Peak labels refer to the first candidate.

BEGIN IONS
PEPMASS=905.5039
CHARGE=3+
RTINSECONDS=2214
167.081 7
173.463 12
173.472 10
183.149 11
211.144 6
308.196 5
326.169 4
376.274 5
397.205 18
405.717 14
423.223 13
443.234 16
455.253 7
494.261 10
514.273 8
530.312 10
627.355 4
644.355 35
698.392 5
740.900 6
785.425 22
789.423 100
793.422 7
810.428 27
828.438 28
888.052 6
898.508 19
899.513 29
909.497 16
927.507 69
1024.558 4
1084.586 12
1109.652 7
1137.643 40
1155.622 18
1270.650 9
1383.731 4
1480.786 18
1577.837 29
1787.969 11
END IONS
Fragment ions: y4 (443.234), y5 +A (514.273), y6 +L (627.355), y7 +A (698.392), y8 +S (785.425), y9 +L (898.508), y10 +W (1084.586), y11 +A (1155.622), y12 +D (1270.650), y13 +L (1383.731), y14 +P (1480.786), y14²⁺ (740.900), y15 +P (1577.837), y15²⁺ (789.423), y17 +PL (1787.969), b3 +[TMT6plex]-VSN (530.312), b4 +N (644.355), b6 +PS (828.438), b7 +V (927.507), b8 +P (1024.558), b9 +L (1137.643), b6-H2O (810.428), b7-H2O (909.497), a7 (899.513), a9 (1109.652), internal PL-CO (183.149), internal PL (211.144), internal PLP (308.196), internal PLD (326.169), internal PLDA (397.205), internal PPLD (423.223), internal PPLDA (494.261)
Best candidate: [TMT6plex]-VSNNPSVPLPPLDAWLSALAGPNR
Estimated probability: 90%
PTMs: a TMT 6/10/11-plex tag on the N-terminus | Formula: C120[13C]4H197N32[15N]O35 | Calculated monoisotopic mass: 2713.4754 Da | Share of listed intensity explained: 90% | Bond coverage: 17 of 23 | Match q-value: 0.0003 | Source protein: Fatty acid synthase subunit beta (CTHT_0037750, G0S867) | Protein positions: 1146-1169 | Taxon: Chaetomium thermophilum

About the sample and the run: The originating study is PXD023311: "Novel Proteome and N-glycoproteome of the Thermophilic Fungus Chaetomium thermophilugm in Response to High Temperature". Sample: Thermochaetoides thermophila. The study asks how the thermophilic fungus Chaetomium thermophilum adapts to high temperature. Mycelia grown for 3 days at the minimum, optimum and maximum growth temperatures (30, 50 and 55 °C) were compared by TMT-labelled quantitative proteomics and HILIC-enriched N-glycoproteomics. Sample conditions: strain: CGMCC 3.17990; material: mycelium; medium: CCM medium; time: 3 days growth; temperature: 30, 50 and 55 °C mixed in one TMT set; fraction: 18. Cleavage enzyme: trypsin. Data were collected with HCD fragmentation on Q Exactive Plus.